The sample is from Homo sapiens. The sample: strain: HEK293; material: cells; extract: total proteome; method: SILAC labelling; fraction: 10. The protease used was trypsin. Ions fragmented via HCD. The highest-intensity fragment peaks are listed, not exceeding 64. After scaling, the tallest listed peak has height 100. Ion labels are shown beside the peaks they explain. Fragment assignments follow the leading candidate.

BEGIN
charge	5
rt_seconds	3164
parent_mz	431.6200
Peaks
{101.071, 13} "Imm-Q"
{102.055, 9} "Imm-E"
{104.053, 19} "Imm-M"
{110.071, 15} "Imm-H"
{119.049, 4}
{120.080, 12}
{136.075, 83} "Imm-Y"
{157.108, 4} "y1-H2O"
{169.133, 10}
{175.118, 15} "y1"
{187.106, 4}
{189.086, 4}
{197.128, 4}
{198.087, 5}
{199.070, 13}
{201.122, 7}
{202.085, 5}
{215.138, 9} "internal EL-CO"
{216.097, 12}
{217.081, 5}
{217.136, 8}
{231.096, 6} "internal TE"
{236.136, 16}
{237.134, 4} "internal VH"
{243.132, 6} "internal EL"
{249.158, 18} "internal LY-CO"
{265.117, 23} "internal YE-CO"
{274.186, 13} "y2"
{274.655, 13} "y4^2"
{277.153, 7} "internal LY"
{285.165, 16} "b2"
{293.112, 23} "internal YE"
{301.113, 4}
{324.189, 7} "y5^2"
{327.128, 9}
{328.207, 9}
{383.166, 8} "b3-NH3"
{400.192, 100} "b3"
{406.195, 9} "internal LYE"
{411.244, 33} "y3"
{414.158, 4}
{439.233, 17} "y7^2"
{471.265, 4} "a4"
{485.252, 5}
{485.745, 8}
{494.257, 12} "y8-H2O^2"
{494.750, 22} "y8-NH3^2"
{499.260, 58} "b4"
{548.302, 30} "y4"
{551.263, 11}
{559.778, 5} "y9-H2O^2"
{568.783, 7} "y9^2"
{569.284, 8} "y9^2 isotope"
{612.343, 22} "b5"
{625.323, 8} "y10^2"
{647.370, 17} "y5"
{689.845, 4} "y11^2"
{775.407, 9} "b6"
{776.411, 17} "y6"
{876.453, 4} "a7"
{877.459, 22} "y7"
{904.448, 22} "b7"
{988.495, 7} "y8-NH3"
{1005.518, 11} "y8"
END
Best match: RQDVLYELMQTEVHHVR picked at isotope +1 [very likely, 90%]
PTMs: none
Elemental formula: C93H149N29O28S
Monoisotopic mass: 2152.0848 Da
Source protein: Rho guanine nucleotide exchange factor 18 (ARHGEF18, Q6ZSZ5)
Residues: 448-464
Residues whose order the peaks leave open: R1-Q2